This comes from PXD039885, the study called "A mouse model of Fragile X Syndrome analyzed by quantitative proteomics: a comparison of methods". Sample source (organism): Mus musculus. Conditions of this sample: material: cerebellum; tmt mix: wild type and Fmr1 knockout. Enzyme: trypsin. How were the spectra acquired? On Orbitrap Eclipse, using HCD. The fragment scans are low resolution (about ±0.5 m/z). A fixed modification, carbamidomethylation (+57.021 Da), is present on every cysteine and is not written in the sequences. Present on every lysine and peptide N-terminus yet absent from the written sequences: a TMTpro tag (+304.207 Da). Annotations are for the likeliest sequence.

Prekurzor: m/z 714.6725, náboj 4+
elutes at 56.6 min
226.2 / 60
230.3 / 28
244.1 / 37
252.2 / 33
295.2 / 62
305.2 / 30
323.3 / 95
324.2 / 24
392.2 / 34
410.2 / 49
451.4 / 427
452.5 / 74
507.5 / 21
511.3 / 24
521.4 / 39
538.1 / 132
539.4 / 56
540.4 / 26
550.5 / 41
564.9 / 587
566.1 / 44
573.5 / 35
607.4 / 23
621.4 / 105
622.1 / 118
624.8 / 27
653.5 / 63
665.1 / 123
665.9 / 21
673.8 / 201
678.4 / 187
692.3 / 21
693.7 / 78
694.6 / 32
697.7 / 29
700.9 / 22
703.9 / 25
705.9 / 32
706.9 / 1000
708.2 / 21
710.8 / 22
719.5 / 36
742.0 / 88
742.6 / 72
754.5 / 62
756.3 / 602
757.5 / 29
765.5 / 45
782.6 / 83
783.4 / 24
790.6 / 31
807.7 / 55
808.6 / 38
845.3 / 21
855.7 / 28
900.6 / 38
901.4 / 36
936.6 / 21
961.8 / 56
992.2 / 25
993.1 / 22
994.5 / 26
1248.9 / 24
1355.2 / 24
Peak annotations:
b7++ 706.9
b8++ 756.3
y2+ or b4++ 564.9
y1+ 451.4
y10++ 673.8
b6++ 678.4
b5++ 621.4
y3+ 693.7
y1+ M+1 452.5
y4+ 807.7
y3+ M+1 694.6
y9+ 1248.9
b6+ 1355.2
y5+ 936.6
Assignment: KLYDILGVPPGASENELK 99%
PTMs: only the fixed ones | Calculated monoisotopic mass: 2854.6626 Da | Error: -0.6 ppm | Bonds covered: 9 of 17 | Source protein: DnaJ homolog subfamily A member 2 (Dnaja2, Q9QYJ0) | Protein positions: 8-25 | Taxon: Mus musculus | Termini: one end was not made by the enzyme